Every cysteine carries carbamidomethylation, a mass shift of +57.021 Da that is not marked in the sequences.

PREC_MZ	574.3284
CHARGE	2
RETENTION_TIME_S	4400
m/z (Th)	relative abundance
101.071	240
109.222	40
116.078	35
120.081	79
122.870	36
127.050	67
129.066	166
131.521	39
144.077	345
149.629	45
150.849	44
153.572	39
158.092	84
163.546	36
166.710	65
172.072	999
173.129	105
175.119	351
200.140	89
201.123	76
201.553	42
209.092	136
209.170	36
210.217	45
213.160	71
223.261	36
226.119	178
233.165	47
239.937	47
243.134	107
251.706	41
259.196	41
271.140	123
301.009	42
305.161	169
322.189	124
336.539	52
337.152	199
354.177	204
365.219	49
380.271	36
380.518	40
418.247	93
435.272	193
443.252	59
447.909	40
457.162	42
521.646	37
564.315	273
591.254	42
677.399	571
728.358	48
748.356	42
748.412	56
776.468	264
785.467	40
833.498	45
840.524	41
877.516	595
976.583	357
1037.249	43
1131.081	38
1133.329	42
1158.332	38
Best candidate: (carb)-QVTVLELFR, very high, 99%
Modifications: carbamylation on the N-terminus
Error: +2.2 ppm
Intensity explained: 70%
Neutral mass: 1146.642 Da
Interpreted peaks: 175.119 = y(1), 322.189 = y(2), 435.272 = y(3), 564.315 = y(4), 677.399 = y(5), 776.468 = y(6), 877.516 = y(7), 976.583 = y(8), 172.072 = b(1), 271.140 = b(2), 158.092 = y(1)-NH3, 305.161 = y(2)-NH3, 418.247 = y(3)-NH3, 354.177 = b(3)-H2O, 144.077 = a(1), 173.129 = int(VT-CO), 201.123 = int(VT), 213.160 = int(VL), 243.134 = int(LE), 443.252 = int(TVLE), 101.071 = immonium Q, 120.081 = immonium F

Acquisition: Sampled organism(s): Homo sapiens. The sample: clinical group: histologically normal; time: adult; material: platelets; extract: basic reversed-phase peptide fractionation; method: basic reversed-phase fractionation, LTQ Orbitrap Velos; fraction: 02. Digestion: trypsin. The spectra were recorded with HCD fragmentation.